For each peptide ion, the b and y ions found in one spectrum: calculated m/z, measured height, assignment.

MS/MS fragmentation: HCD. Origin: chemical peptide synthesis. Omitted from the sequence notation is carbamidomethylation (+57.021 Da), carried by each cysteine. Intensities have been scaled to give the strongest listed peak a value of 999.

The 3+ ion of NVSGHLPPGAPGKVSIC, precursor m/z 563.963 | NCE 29
mz 1082.566 intens 345 y(11)
mz 985.514 intens 88 y(10)
mz 930.479 intens 259 b(10)
mz 888.461 intens 78 y(9)
mz 859.442 intens 171 b(9)
mz 831.439 intens 48 y(8)
mz 760.402 intens 651 y(7)
mz 738.885 intens 135 y(15)^2
mz 705.368 intens 52 b(7)
mz 666.858 intens 10 y(13)^2
mz 663.349 intens 165 y(6)
mz 608.315 intens 443 b(6)
mz 606.328 intens 40 y(5)
mz 541.787 intens 183 y(11)^2
mz 495.231 intens 97 b(5)
mz 493.260 intens 50 y(10)^2
mz 465.743 intens 12 b(10)^2
mz 430.225 intens 15 b(9)^2
mz 416.223 intens 33 y(8)^2
mz 380.705 intens 999 y(7)^2
mz 379.165 intens 12 y(3)
mz 353.188 intens 47 b(7)^2
mz 304.661 intens 13 b(6)^2
mz 292.133 intens 20 y(2)
mz 214.119 intens 157 b(2)
mz 179.048 intens 371 y(1)

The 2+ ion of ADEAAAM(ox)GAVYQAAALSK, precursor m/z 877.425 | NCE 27
mz 1438.736 intens 49 y(15)
mz 1407.621 intens 28 b(15)
mz 1367.699 intens 263 y(14)
mz 1336.584 intens 38 b(14)
mz 1296.662 intens 610 y(13)
mz 1265.547 intens 33 b(13)
mz 1225.625 intens 539 y(12)
mz 1194.510 intens 23 b(12)
mz 1078.589 intens 999 y(11)
mz 1066.451 intens 56 b(11)
mz 1021.568 intens 196 y(10)
mz 950.531 intens 453 y(9)
mz 903.388 intens 113 b(10)
mz 851.462 intens 613 y(8)
mz 804.319 intens 165 b(9)
mz 784.393 intens 43 y(16)^2
mz 733.282 intens 92 b(8)
mz 719.872 intens 86 y(15)^2
mz 688.399 intens 196 y(7)
mz 684.353 intens 79 y(14)^2
mz 676.261 intens 204 b(7)
mz 648.834 intens 80 y(13)^2
mz 613.316 intens 74 y(12)^2
mz 529.225 intens 302 b(6)
mz 489.303 intens 171 y(5)
mz 458.188 intens 387 b(5)
mz 418.266 intens 239 y(4)
mz 387.151 intens 472 b(4)
mz 347.229 intens 224 y(3)
mz 316.114 intens 431 b(3)
mz 234.145 intens 285 y(2)
mz 187.071 intens 189 b(2)
mz 147.113 intens 64 y(1)

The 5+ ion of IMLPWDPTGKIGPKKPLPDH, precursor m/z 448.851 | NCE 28
mz 988.557 intens 32 y(9)
mz 931.536 intens 12 y(8)
mz 893.486 intens 21 y(16)^2
mz 800.446 intens 63 y(15)^2
mz 742.933 intens 109 y(14)^2
mz 706.388 intens 29 y(6)
mz 694.406 intens 203 y(13)^2
mz 643.883 intens 137 y(12)^2
mz 641.348 intens 22 b(5)
mz 628.344 intens 178 y(17)^3
mz 595.993 intens 28 y(16)^3
mz 578.293 intens 282 y(5)
mz 554.985 intens 13 b(15)^3
mz 551.324 intens 87 y(10)^2
mz 533.967 intens 104 y(15)^3
mz 495.624 intens 999 y(14)^3
mz 494.782 intens 80 y(9)^2
mz 481.241 intens 46 y(4)
mz 466.272 intens 39 y(8)^2
mz 463.273 intens 160 y(13)^3
mz 455.269 intens 50 b(4)
mz 429.591 intens 68 y(12)^3
mz 368.156 intens 509 y(3)
mz 367.885 intens 15 y(10)^3
mz 358.216 intens 123 b(3)
mz 353.698 intens 79 y(6)^2
mz 289.650 intens 189 y(5)^2
mz 271.104 intens 59 y(2)
mz 245.132 intens 410 b(2)
mz 184.582 intens 7 y(3)^2
mz 156.077 intens 537 y(1)

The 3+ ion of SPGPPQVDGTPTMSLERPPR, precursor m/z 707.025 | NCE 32
mz 1341.694 intens 28 y(12)
mz 1183.625 intens 49 y(10)
mz 967.991 intens 332 y(18)^2
mz 939.481 intens 144 y(17)^2
mz 936.442 intens 34 b(10)
mz 890.954 intens 999 y(16)^2
mz 854.484 intens 18 y(7)
mz 842.428 intens 152 y(15)^2
mz 835.394 intens 19 b(9)
mz 778.398 intens 441 y(14)^2
mz 728.864 intens 465 y(13)^2
mz 671.351 intens 786 y(12)^2
mz 663.346 intens 21 b(7)
mz 642.840 intens 21 y(11)^2
mz 592.316 intens 152 y(10)^2
mz 564.278 intens 25 b(6)
mz 525.326 intens 65 y(4)
mz 427.746 intens 18 y(7)^2
mz 369.224 intens 138 y(3)
mz 339.166 intens 75 b(4)
mz 272.172 intens 19 y(2)
mz 263.166 intens 100 y(4)^2
mz 242.114 intens 130 b(3)
mz 185.092 intens 153 b(2)
mz 175.119 intens 88 y(1)

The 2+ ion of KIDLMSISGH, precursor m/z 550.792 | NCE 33
mz 972.482 intens 135 y(9)
mz 945.507 intens 36 b(9)
mz 888.486 intens 11 b(8)
mz 859.398 intens 376 y(8)
mz 801.454 intens 24 b(7)
mz 744.371 intens 129 y(7)
mz 688.370 intens 35 b(6)
mz 631.287 intens 215 y(6)
mz 601.338 intens 39 b(5)
mz 500.246 intens 307 y(5)
mz 470.297 intens 38 b(4)
mz 413.214 intens 152 y(4)
mz 357.213 intens 129 b(3)
mz 316.147 intens 11 y(6)^2
mz 300.130 intens 701 y(3)
mz 242.186 intens 106 b(2)
mz 213.098 intens 467 y(2)
mz 156.077 intens 999 y(1)

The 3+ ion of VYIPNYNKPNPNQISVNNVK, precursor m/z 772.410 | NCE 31
mz 1323.702 intens 200 y(12)
mz 1112.606 intens 79 y(10)
mz 1027.045 intens 46 y(18)^2
mz 970.503 intens 671 y(17)^2
mz 921.977 intens 88 y(16)^2
mz 901.510 intens 40 y(8)
mz 864.955 intens 94 y(15)^2
mz 783.423 intens 45 y(14)^2
mz 662.354 intens 26 y(12)^2
mz 660.367 intens 188 y(6)
mz 573.336 intens 29 y(5)
mz 556.807 intens 44 y(10)^2
mz 474.267 intens 77 y(4)
mz 376.223 intens 79 b(3)
mz 263.139 intens 999 b(2)
mz 246.181 intens 21 y(2)
mz 147.113 intens 108 y(1)